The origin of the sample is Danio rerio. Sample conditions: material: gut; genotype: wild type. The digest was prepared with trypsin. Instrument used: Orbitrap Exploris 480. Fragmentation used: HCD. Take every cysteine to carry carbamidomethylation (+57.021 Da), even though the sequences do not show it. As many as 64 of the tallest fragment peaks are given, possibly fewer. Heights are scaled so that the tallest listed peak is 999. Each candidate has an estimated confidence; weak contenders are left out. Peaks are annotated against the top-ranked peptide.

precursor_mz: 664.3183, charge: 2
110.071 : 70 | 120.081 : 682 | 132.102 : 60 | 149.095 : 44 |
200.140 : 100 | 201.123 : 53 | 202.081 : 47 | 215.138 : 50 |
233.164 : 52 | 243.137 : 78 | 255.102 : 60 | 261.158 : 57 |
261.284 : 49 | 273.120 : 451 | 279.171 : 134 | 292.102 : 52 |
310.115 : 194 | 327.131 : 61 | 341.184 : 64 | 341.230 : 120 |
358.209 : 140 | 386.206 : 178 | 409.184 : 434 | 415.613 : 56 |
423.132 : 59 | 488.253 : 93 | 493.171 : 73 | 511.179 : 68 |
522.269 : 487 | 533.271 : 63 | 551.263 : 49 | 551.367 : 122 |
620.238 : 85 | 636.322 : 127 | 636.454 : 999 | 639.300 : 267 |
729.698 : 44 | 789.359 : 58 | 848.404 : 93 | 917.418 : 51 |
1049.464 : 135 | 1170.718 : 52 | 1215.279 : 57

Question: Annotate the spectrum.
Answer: 110.071 -> Imm-H | 120.081 -> Imm-F | 132.102 -> y1 | 261.158 -> y2-H2O | 279.171 -> y2 | 292.102 -> b3-H2O | 310.115 -> b3 | 327.131 -> int. PDN | 409.184 -> b4 | 522.269 -> b5 | 917.418 -> b9-H2O | 1049.464 -> b10

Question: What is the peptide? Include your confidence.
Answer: DGHVIPDNSNFL, probability 99%

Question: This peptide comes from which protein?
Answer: aldose reductase (akr1b1.1, Q6IQU1), residues 127 to 138.

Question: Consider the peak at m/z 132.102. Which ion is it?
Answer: mz=132.102; ion=y1; description=the last residue (L), charge 1+